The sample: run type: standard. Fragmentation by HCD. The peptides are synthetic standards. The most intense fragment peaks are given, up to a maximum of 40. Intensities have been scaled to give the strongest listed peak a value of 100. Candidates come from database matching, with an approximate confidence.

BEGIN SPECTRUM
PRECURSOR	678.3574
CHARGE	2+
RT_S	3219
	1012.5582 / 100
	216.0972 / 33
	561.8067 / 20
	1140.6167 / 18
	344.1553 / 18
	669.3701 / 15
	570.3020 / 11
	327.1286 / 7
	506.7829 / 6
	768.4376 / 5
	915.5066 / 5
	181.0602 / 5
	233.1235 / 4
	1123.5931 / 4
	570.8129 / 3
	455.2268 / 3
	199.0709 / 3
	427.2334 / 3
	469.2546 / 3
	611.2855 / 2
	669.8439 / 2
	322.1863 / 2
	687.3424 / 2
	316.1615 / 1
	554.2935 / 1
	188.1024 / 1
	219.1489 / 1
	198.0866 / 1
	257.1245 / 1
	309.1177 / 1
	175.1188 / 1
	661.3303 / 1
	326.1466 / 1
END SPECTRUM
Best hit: SQQPFVVTFFR (prob. 99%)
Molecular formula: C65H94N16O16; Error: -2.3 ppm; Explained intensity: 92%
Ion assignments: 175.1188 -> y1+, 188.1024 -> a2+, 198.0866 -> b2-H2O+, 199.0709 -> b2-NH3+, 216.0972 -> b2+, 257.1245 -> int QQ, 316.1615 -> a3+, 322.1863 -> y2+, 326.1466 -> b3-H2O+, 327.1286 -> b3-NH3+, 344.1553 -> b3+, 469.2546 -> y3+, 506.7829 -> y8++, 561.8067 -> y9-H2O++, 570.3020 -> y4+, 570.8129 -> y9++, 669.3701 -> y5+, 669.8439 -> precursor-NH3++, 687.3424 -> b6+, 768.4376 -> y6+, 915.5066 -> y7+, 1012.5582 -> y8+, 1123.5931 -> y9-NH3+, 1140.6167 -> y9+